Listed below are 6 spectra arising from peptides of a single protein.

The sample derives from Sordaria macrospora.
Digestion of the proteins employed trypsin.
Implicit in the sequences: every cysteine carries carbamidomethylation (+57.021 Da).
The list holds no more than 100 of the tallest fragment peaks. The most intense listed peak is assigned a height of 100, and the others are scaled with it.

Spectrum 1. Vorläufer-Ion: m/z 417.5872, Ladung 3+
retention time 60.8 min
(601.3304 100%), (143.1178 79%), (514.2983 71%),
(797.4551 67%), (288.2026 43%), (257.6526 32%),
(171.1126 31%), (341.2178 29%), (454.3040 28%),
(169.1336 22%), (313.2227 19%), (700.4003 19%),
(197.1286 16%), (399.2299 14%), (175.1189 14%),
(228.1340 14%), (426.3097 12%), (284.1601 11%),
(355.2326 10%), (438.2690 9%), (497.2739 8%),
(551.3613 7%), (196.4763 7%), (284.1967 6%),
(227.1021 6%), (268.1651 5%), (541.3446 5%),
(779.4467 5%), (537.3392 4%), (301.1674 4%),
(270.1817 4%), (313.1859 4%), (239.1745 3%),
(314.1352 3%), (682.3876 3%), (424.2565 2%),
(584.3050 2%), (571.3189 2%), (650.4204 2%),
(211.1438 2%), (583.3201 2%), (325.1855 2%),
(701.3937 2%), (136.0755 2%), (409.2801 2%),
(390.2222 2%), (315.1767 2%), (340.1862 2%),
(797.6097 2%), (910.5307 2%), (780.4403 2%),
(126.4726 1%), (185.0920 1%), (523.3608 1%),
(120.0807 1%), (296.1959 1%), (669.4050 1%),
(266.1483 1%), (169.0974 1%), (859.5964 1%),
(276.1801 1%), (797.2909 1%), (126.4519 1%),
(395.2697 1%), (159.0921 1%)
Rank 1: AVGIIPVSPEIR [firm]
Fragment annotation: y5 = 601.3304; a2 = 143.1178; y4 = 514.2983; y7 = 797.4551; y2 = 288.2026; y4²⁺ = 257.6526; b2 = 171.1126; b4 = 341.2178; b5 = 454.3040; internal PV-CO = 169.1336; a4 = 313.2227; y6 = 700.4003; internal PV = 197.1286; y7²⁺ = 399.2299; y1 = 175.1189; b3 = 228.1340; a5 = 426.3097; internal PVS = 284.1601; y4-NH3 = 497.2739; internal GII = 284.1967; internal PE = 227.1021; y7-H2O = 779.4467; y5²⁺ = 301.1674; internal VGI = 270.1817; internal SPE = 314.1352; y6-H2O = 682.3876; y5-NH3 = 584.3050; b7 = 650.4204; internal IP = 211.1438; y5-H2O = 583.3201; y7-H2O²⁺ = 390.2222; internal PEI = 340.1862; y8 = 910.5307; internal SP = 185.0920; internal PVS-H2O = 266.1483

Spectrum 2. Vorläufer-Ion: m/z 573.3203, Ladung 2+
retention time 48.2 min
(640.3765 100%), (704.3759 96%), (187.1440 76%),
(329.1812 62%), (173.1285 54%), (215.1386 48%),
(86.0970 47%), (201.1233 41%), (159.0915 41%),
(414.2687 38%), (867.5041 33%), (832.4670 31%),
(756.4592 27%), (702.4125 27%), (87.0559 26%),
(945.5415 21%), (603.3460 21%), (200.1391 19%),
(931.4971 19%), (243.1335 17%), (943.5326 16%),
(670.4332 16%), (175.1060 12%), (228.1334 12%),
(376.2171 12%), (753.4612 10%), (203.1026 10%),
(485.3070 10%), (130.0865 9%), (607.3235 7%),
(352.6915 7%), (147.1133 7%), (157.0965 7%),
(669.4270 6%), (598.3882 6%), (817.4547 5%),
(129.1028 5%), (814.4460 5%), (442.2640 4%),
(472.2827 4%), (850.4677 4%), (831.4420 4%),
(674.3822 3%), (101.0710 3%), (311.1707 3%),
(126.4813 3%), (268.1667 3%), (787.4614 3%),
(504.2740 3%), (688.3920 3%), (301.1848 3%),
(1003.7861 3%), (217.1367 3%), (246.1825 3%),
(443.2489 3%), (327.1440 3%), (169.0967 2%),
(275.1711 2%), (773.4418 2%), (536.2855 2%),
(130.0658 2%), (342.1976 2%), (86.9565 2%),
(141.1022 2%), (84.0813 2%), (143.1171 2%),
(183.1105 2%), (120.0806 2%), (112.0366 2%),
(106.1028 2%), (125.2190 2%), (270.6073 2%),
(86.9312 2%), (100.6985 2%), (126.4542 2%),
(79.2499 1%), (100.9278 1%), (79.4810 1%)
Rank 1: TLNLPATLM(+15.99)R [firm]
Fragment annotation: y6-CH4SO = 640.3765; y6 = 704.3759; a2 = 187.1440; b3 = 329.1812; b2 = 215.1386; Imm-L/I = 86.0970; a4 = 414.2687; y8-CH4SO = 867.5041; Imm-N = 87.0559; y8 = 931.4971; y7-CH4SO = 753.4612; y5 = 607.3235; y6²⁺ = 352.6915; y7 = 817.4547; b4 = 442.2640; b3-H2O = 311.1707; a3 = 301.1848; y4 = 536.2855

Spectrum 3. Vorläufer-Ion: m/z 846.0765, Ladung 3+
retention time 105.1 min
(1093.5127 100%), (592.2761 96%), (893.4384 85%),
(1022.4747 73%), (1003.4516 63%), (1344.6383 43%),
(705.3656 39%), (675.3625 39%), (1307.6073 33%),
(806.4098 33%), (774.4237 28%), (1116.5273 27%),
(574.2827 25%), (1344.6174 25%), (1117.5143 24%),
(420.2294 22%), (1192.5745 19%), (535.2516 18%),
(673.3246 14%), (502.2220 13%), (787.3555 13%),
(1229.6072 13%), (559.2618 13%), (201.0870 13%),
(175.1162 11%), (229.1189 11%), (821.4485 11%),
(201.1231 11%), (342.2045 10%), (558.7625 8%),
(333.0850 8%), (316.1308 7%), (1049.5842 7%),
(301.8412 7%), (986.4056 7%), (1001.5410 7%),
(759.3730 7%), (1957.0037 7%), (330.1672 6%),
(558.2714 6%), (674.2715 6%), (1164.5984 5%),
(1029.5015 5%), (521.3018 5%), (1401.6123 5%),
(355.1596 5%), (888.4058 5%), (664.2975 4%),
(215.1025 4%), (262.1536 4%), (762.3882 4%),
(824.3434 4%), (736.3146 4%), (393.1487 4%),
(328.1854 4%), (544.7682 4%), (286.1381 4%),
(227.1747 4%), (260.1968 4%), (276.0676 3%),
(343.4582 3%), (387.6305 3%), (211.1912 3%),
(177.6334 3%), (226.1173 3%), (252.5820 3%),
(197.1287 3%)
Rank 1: WEDKDITDLLDVAESTLGDCIK [firm]
Fragment annotation: y10 = 1093.5127; y5 = 592.2761; y8 = 893.4384; y9 = 1022.4747; b8 = 1003.4516; b11 = 1344.6383; y6 = 705.3656; y12 = 1307.6073; y7 = 806.4098; b9 = 1116.5273; y3 = 420.2294; y11 = 1192.5745; y4 = 535.2516; b8²⁺ = 502.2220; b6 = 787.3555; b10 = 1229.6072; b4 = 559.2618; internal AE = 201.0870; internal DI = 229.1189; internal DI-CO = 201.1231; internal DLL = 342.2045; b9²⁺ = 558.7625; internal GDC = 333.0850; b2 = 316.1308; b8-NH3 = 986.4056; internal DIT = 330.1672; b5 = 674.2715; b7 = 888.4058; b11-NH3²⁺ = 664.2975; internal DV = 215.1025; internal LDV = 328.1854; internal DVA = 286.1381; internal LL = 227.1747; y2 = 260.1968

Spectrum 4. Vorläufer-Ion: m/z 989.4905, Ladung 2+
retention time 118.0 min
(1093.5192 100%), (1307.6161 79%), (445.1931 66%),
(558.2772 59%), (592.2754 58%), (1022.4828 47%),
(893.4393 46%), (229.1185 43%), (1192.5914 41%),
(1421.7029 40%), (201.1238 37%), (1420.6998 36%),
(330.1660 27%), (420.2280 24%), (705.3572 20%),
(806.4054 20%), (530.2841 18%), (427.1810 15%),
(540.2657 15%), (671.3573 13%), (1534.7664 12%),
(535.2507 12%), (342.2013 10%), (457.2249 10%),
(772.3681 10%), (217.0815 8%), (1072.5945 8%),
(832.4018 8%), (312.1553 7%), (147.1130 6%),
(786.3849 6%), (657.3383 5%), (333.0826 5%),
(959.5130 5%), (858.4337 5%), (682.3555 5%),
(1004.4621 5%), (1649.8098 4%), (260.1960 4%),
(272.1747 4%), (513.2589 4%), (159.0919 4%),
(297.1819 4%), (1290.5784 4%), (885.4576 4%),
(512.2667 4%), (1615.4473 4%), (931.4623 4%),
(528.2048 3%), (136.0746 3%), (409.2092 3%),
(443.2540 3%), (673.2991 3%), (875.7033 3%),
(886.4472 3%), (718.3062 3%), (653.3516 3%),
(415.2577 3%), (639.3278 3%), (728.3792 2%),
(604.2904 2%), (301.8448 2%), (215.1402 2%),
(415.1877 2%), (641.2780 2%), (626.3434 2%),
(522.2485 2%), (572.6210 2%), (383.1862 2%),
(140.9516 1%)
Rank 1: DITDLLDVAESTLGDCIK [firm]
Fragment annotation: y10 = 1093.5192; y12 = 1307.6161; b4 = 445.1931; b5 = 558.2772; y5 = 592.2754; y9 = 1022.4828; y8 = 893.4393; b2 = 229.1185; y11 = 1192.5914; y13 isotope = 1421.7029; a2 = 201.1238; y13 = 1420.6998; b3 = 330.1660; y3 = 420.2280; y6 = 705.3572; y7 = 806.4054; a5 = 530.2841; b4-H2O = 427.1810; b5-H2O = 540.2657; b6 = 671.3573; y4 = 535.2507; internal DLL = 342.2013; internal TD = 217.0815; b3-H2O = 312.1553; y1 = 147.1130; b7 = 786.3849; y2 = 260.1960; y12-NH3 = 1290.5784; b8 = 885.4576; b6-H2O = 653.3516; internal IT = 215.1402

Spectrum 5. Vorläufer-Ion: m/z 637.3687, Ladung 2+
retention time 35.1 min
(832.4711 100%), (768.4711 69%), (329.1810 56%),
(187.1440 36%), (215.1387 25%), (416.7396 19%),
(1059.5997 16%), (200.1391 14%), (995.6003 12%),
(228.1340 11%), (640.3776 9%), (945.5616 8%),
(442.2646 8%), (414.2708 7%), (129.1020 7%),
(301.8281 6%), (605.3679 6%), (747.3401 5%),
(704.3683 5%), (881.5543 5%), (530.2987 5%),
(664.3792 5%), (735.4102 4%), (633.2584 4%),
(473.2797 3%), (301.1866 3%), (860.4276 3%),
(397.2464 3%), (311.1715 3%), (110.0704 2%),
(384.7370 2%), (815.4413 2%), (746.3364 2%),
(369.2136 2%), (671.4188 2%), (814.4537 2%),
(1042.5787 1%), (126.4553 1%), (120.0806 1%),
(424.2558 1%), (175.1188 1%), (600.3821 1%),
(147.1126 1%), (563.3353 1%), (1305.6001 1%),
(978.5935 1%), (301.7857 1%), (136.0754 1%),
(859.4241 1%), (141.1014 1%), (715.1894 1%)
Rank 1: TLNLPATLM(+15.99)RK [firm]
Fragment annotation: y7 = 832.4711; y7-CH4SO = 768.4711; b3 = 329.1810; a2 = 187.1440; b2 = 215.1387; y7²⁺ = 416.7396; y9 = 1059.5997; internal LN-CO = 200.1391; y9-CH4SO = 995.6003; internal LN = 228.1340; y8 = 945.5616; b4 = 442.2646; a4 = 414.2708; y1-H2O = 129.1020; parent-CH4SO²⁺ = 605.3679; y8-CH4SO = 881.5543; y9²⁺ = 530.2987; y5 = 664.3792; y6 = 735.4102; y8²⁺ = 473.2797; a3 = 301.1866; b3-H2O = 311.1715; y7-CH4SO²⁺ = 384.7370; y7-NH3 = 815.4413; y6-CH4SO = 671.4188; y7-H2O = 814.4537; y9-NH3 = 1042.5787; b4-H2O = 424.2558; y5-CH4SO = 600.3821; y1 = 147.1126; y4 = 563.3353

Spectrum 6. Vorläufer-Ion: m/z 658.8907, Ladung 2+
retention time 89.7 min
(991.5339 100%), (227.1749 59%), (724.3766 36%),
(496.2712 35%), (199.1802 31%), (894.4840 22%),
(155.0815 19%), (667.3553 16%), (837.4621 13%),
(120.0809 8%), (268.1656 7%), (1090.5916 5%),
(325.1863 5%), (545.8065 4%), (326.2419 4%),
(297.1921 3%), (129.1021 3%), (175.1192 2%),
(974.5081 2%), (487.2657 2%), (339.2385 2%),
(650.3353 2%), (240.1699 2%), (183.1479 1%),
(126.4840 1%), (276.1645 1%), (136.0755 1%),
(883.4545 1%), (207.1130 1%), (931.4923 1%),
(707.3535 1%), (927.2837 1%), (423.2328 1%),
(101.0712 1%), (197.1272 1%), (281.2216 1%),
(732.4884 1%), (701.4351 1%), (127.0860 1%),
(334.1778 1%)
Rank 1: LLVPGIGPFFTR [firm]
Fragment annotation: y9 = 991.5339; b2 = 227.1749; y6 = 724.3766; y9²⁺ = 496.2712; a2 = 199.1802; y8 = 894.4840; internal PG = 155.0815; y5 = 667.3553; y7 = 837.4621; Imm-F = 120.0809; internal PGI = 268.1656; y10 = 1090.5916; internal PGIG = 325.1863; y10²⁺ = 545.8065; b3 = 326.2419; y1 = 175.1192; y9-NH3 = 974.5081; y9-H2O²⁺ = 487.2657; y5-NH3 = 650.3353; y2 = 276.1645; y6-NH3 = 707.3535; y3 = 423.2328; internal VP = 197.1272; internal PG-CO = 127.0860

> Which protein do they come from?
IMP-specific 5'-nucleotidase 1 (SMACR_05391, A0A8S8ZNF0).

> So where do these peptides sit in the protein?
LLVPGIGPFFTR (93-104), WEDKDITDLLDVAESTLGDCIK (265-286), DITDLLDVAESTLGDCIK (269-286), TLNLPATLMR (287-296), TLNLPATLMRK (287-297), AVGIIPVSPEIR (300-311).

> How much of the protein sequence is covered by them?
Covered: 57 of 433 residues = 13%.